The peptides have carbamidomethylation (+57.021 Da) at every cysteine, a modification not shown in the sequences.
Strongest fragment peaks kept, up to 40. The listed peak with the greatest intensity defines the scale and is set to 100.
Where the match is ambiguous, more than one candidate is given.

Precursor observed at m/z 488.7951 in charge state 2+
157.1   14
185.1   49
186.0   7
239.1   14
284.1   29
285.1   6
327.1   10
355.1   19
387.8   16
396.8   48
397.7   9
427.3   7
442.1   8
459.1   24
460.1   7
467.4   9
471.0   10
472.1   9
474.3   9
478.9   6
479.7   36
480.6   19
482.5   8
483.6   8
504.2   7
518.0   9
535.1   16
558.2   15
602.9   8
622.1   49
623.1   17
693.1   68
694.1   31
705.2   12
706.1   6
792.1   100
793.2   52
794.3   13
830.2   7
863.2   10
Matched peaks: 387.8 y3; 535.1 y4; 622.1 y5; 693.1 y6; 792.1 y7; 396.8 y7 2+; 863.2 y8; 185.1 b2; 284.1 b3; 355.1 b4; 442.1 b5; 830.2 b8; 518.0 y4-NH3; 157.1 a2; 479.7 precursor-H2O 2+; 623.1 y5 isotope; 694.1 y6 isotope; 793.2 y7 isotope
Hits:
- IAVASFQLK, 0.99
Formula: C46H77N11O12; Theoretical neutral mass: 975.5753 Da; Cleavages seen: 7 of 8; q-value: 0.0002; Measured neutral mass: 975.576 Da; Order not shown by the fragments: Q7-L8

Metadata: The protease used was trypsin. Fragmented using CID. Fragment tolerance: 0.5 m/z.